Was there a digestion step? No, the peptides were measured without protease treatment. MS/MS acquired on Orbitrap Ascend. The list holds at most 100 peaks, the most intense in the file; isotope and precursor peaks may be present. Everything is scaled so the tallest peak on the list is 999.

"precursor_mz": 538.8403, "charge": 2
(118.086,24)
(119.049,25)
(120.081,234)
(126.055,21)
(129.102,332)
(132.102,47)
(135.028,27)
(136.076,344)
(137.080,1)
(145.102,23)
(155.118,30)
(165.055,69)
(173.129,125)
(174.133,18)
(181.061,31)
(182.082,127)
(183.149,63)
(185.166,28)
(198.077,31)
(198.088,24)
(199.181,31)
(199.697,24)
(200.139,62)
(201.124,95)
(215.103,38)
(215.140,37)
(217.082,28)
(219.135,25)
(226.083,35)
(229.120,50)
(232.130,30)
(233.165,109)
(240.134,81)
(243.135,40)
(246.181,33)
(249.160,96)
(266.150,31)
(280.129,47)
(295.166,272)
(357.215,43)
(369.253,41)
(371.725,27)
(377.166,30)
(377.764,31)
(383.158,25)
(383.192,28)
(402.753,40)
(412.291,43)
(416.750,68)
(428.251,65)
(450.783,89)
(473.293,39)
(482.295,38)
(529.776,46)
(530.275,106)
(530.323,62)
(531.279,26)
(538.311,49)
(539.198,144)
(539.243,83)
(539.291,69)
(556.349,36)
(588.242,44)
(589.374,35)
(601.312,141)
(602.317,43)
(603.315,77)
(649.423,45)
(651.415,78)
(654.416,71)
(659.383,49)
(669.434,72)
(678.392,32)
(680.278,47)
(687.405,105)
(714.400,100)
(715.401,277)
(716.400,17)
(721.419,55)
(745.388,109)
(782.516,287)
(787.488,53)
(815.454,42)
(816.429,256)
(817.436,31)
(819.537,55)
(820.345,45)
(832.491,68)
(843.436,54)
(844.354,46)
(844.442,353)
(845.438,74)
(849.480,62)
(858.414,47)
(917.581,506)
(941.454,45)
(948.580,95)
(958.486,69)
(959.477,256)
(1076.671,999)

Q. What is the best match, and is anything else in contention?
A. KEVAKIIYI
Reliability: very strong

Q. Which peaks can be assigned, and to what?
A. y1 132.102, y2 295.166, y5 649.423, y7 819.537, y8 948.580, b3 357.215, b4 428.251, b5 556.349, b6 669.434, b7 782.516, b8 2+ 473.293, b2-H2O 240.134, b6-H2O 651.415, precursor-NH3 2+ 530.323, precursor 1076.671, imm. Y 136.076, imm. Y isotope 137.080